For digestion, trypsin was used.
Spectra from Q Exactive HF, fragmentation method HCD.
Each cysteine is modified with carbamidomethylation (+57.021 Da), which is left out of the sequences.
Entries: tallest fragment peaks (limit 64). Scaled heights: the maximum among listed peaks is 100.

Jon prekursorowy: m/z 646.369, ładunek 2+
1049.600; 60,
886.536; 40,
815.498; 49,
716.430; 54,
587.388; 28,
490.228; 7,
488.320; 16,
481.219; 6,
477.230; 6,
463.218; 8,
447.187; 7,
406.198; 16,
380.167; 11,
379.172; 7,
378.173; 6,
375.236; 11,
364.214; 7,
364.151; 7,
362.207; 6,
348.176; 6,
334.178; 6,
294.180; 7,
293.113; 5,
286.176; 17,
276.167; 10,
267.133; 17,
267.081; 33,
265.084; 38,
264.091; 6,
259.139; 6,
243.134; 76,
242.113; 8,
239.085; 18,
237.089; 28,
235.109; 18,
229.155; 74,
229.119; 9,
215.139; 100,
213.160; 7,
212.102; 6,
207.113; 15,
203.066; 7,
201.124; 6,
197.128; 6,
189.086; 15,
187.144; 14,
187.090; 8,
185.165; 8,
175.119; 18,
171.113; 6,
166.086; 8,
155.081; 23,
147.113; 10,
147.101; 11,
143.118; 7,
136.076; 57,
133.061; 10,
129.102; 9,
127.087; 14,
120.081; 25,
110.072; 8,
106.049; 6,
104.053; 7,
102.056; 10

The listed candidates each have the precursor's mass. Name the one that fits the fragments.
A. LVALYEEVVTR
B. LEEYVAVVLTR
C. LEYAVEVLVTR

C, namely LEYAVEVLVTR.

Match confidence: 99%
Identified fragments: 102.056 immonium E, 136.076 immonium Y, 143.118 internal AV-28, 171.113 internal AV, 175.119 y1, 185.165 internal VL-28, 201.124 internal VT, 207.113 internal YA-28, 213.160 internal VL, 215.139 a2, 229.119 internal VE, 235.109 internal YA, 243.134 b2, 259.139 y2-17, 276.167 y2, 293.113 internal EY, 334.178 internal YAV, 364.151 internal EYA, 375.236 y3, 406.198 b3, 463.218 internal EYAV, 477.230 b4, 488.320 y4, 587.388 y5, 716.430 y6, 815.498 y7, 886.536 y8, 1049.600 y9